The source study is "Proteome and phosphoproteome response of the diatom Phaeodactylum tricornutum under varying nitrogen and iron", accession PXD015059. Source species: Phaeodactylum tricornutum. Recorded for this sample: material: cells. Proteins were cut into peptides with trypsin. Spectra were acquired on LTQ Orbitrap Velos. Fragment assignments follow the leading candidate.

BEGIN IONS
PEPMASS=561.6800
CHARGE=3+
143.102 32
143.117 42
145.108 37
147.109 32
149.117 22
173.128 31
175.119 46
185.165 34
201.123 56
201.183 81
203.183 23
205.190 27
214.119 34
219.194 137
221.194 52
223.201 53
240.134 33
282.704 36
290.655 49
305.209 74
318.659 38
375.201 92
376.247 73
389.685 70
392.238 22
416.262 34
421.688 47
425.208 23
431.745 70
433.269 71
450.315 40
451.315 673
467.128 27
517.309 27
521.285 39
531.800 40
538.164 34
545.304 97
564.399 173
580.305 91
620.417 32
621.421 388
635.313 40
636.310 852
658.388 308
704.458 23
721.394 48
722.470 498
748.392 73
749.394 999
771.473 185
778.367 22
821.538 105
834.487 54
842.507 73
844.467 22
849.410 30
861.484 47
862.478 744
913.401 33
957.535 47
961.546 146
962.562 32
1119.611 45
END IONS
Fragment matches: 451.315 y1; 564.399 y2; 282.704 y2 2+; 621.421 y3; 722.470 y4; 821.538 y5; 392.238 b1; 521.285 b2; 636.310 b3; 749.394 b4; 862.478 b5; 961.546 b6; 1119.611 b8; 704.458 y4-H2O; 844.467 b5-H2O; 834.487 a5; 173.128 int. VT-CO; 201.123 int. VT; 305.209 intact tag
Leading candidate: (itraq8)-SQ(deam)DILVTGIK(itraq8)
Certainty: 99%
Calculated mass: 1682.0076 Da
Precursor error: +6.3 ppm
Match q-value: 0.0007
From protein: ATP synthase subunit beta (atpB, B7FS46)
Protein positions: 150-159
Precursor neutral mass: 1682.018 Da
Order not fixed by the main ion series: none